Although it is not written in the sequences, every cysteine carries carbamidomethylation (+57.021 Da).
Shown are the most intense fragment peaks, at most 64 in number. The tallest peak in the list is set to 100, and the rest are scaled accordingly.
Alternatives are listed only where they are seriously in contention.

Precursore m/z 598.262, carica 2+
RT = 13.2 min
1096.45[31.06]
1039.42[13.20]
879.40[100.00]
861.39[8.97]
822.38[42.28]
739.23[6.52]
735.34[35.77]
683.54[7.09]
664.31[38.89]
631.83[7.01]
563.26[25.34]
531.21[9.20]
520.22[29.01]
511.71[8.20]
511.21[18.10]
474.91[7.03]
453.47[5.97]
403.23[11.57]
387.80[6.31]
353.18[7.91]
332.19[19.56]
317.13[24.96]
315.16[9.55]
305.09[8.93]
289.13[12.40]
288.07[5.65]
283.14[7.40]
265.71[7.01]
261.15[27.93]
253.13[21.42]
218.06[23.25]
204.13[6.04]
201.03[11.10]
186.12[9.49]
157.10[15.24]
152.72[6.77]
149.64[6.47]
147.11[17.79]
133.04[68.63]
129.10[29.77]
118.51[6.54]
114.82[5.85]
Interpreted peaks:
147.11  y(1)
204.13  y(2)
261.15  y(3)
332.19  y(4)
403.23  y(5)
563.26  y(6)
664.31  y(7)
735.34  y(8)
822.38  y(9)
879.40  y(10)
1039.42  y(11)
520.22  y(11)^2
1096.45  y(12)
157.10  b(2)
317.13  b(3)
186.12  y(2)-18
315.16  y(4)-17
861.39  y(10)-18
511.21  y(11)-18^2
511.71  y(11)-17^2
129.10  a(2)
289.13  a(3)
218.06  internal-GC
305.09  internal-CGS
133.04  imm(C(cam))
Candidates:
#1 VGCGSATCAAGGK (0.99)
Formula: C45H78N16O18S2 | Monoisotopic mass: 1194.5121 Da | Matched intensity: 82% | Backbone bonds with an ion: 12 of 12 | Organism: Marchantia polymorpha

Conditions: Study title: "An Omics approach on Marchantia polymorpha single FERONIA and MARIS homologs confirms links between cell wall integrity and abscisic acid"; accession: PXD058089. Species: Marchantia polymorpha. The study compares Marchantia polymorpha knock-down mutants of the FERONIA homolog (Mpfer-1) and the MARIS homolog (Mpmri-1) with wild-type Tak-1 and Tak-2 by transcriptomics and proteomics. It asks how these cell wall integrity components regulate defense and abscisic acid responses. The sample: run type: fraction series; material: thallus with rhizoids; pooled conditions: Tak-1, Tak-2, Mpfer-1, Mpmri-1; extract: strong cation exchange fractionation; fraction: SCX fraction 5. Digestion protease: trypsin. Acquisition: HCD on Q Exactive Plus.